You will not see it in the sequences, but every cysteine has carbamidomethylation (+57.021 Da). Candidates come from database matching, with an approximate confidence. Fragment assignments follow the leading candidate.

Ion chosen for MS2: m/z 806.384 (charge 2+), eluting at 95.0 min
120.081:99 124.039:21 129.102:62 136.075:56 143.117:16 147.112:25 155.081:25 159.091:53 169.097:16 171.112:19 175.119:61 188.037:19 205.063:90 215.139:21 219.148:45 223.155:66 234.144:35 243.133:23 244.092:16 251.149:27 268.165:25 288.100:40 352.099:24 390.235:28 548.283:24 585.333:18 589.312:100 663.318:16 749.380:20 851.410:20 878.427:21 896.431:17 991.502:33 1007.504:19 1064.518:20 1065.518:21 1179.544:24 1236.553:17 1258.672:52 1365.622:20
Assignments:
ion	m/z
y1	175.119
y5	589.312
y7	851.410
y9	1007.504
y10	1064.518
y11	1179.544
y12	1365.622
a2	219.148
imm. F	120.081
imm. W	159.091
y10 isotope	1065.518
Top hit: FVWDGGVFDPSVMR [firm]
Molecular formula: C75H106N18O20S; Backbone bonds with an ion: 7 of 13; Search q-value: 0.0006; Protein match: 60S acidic ribosomal protein P0 (PANT1444_LOCUS3952, A0A7S0E6J0); Residues: 190-203; Measured neutral mass: 1610.753 Da; Cleavage: one end was not made by the enzyme

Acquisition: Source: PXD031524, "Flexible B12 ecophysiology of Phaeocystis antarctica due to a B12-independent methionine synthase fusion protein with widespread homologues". Organism: Phaeocystis antarctica. The peptides come from proteins digested with trypsin. The peptides were measured on Q Exactive.